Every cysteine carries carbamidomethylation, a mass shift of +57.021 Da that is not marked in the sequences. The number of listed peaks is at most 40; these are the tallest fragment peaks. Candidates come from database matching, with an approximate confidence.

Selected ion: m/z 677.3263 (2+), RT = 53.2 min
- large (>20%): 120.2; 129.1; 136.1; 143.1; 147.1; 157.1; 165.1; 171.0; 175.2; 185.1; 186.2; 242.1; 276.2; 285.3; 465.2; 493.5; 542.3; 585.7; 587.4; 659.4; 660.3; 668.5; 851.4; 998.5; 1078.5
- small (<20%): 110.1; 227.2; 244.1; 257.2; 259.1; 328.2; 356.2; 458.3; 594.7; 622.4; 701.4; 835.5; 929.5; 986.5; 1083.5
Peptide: FQDGADFNAAAVK - 0.90
Theoretical neutral mass: 1352.6361 Da; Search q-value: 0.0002; Neutral mass: 1352.638 Da; Order taken from the database: F1-Q2, D3-A5, D6-V12
Assignments: y1-18 129.1; y1 147.1; b2-17 259.1; b2 276.2; parent-18^2 668.5; y8 835.5; y11 1078.5

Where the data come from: Sample: Salmonella phage SPN3US. The sample: material: cells; medium: M9CA medium with glucose. The proteins had been digested by trypsin. Spectra from Orbitrap Fusion Lumos. Fragments were measured at unit resolution, so match them within 0.5 m/z.